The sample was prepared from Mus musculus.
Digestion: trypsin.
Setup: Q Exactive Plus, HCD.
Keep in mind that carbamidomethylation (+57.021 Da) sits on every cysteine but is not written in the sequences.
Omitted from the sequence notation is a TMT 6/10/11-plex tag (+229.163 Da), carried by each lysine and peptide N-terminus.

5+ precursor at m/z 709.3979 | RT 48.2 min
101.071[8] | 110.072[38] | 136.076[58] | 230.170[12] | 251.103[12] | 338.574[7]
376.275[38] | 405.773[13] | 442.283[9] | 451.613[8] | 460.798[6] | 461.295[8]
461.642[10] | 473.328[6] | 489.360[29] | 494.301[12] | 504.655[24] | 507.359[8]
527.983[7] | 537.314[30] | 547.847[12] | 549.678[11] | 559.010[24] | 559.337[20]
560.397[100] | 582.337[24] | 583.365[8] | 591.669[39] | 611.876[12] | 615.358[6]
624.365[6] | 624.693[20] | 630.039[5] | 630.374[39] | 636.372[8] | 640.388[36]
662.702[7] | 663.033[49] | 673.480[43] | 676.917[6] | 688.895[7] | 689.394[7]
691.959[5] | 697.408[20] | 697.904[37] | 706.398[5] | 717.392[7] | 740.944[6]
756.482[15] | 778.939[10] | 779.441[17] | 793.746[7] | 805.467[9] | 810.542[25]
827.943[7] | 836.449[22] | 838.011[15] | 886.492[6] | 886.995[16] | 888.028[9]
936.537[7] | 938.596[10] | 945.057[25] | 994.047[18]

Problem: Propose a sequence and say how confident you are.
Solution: KKS[+79.9663]QIQEYVDYNGGAGVQHIALK
Match confidence: 0.99

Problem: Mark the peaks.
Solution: 560.397 (y3), 136.076 (Y immonium), 663.033 (b10+++), 673.480 (y4), 591.669 (b8+++), 376.275 (y1), 110.072 (H immonium), 640.388 (y11++), 537.314 (b7+++), 489.360 (y2), 810.542 (y5), 945.057 (b10-H3PO4++), 836.449 (y14++), 697.408 (y12++), 624.693 (b9+++), 994.047 (b10++), 779.441 (y13++ isotope), 886.995 (b8++), 756.482 (b7-H3PO4++), 838.011 (b8-H3PO4++), 405.773 (y5++), 547.847 (y8++), 494.301 (b6+++), 230.170 (whole tag), 611.876 (y10++), 938.596 (y6), 778.939 (y13++), 805.467 (b7++), 507.359 (b3-H3PO4++), 101.071 (Q immonium), 451.613 (b5+++), 583.365 (y9++), 689.394 (y12-NH3++ isotope), 827.943 (y14-NH3++), 936.537 (b9++), 717.392 (b11+++), 688.895 (y12-NH3++), 886.492 (prec++++), 676.917 (b5++), 740.944 (b6++), 691.959 (b6-H3PO4++)

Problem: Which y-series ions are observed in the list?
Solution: y1, y2, y3, y4, y5, y6, y8, y9, y10, y11, y12, y13 and y14.